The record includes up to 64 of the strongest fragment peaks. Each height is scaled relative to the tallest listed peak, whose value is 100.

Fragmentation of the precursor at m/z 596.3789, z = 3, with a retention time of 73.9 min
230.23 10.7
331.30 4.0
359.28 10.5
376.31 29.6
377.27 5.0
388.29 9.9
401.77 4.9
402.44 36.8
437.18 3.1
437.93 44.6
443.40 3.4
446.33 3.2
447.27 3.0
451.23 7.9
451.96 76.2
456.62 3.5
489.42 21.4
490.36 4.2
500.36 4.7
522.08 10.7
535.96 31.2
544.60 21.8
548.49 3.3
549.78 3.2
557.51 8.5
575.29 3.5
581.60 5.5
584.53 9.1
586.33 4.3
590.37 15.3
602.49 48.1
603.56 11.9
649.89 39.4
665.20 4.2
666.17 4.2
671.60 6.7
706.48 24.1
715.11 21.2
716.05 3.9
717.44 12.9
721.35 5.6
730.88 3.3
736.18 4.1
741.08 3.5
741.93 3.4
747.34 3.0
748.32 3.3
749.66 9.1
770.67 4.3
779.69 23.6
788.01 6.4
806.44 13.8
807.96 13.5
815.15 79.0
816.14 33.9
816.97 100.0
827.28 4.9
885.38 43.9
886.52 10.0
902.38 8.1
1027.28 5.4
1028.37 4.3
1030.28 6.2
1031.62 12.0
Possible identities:
1. (tmt)-ESK(tmt)VPADLLK(tmt) | confident, 99%
PTMs: a TMT 6/10/11-plex tag on the N-terminus, a TMT 6/10/11-plex tag on K3 and a TMT 6/10/11-plex tag on K10; Formula: C73[13C]12H146N15[15N]3O22; Precursor error: -1.3 ppm; Share of listed intensity explained: 39%; Protein match: DNA-dependent protein kinase catalytic subunit (PRKDC, P78527); Precursor neutral mass: 1786.115 Da; Order not shown by the fragments: none
Assigned peaks: 451.96: b4++ | 602.49: y3+ | 649.89: b8++ | 402.44: b3++ | 535.96: b6++ | 376.31: y1+ | 489.42: y2+ | 715.11: y9++ | 590.37: precursor-H2O+++ | 717.44: y4+ | 603.56: y3+ iso1 | 584.53: b7-H2O++ or y3-H2O+ | 671.60: y8++ | 377.27: y1+ iso1 | 500.36: b5++ | 490.36: y2+ iso1 | 331.30: a1+ | 443.40: y6++ | 446.33: b2+

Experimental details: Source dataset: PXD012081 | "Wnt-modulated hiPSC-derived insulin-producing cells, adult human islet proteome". The sample under study is from Homo sapiens. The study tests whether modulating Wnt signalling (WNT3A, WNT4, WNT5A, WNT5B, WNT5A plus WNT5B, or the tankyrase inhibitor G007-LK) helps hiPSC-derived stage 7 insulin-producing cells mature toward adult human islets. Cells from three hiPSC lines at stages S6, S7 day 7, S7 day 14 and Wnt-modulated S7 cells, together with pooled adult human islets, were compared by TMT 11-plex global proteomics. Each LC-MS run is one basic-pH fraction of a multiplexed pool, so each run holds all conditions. The sample: run type: fraction series; material: hiPSC-derived pancreatic endocrine cells and adult pancreatic islets (mixed in TMT pool); extract: basic pH reversed-phase peptide fraction. Proteins were subjected to digestion with trypsin. Spectra were acquired by CID fragmentation; the instrument was Orbitrap Fusion. The fragment scans are low resolution (about ±0.5 m/z).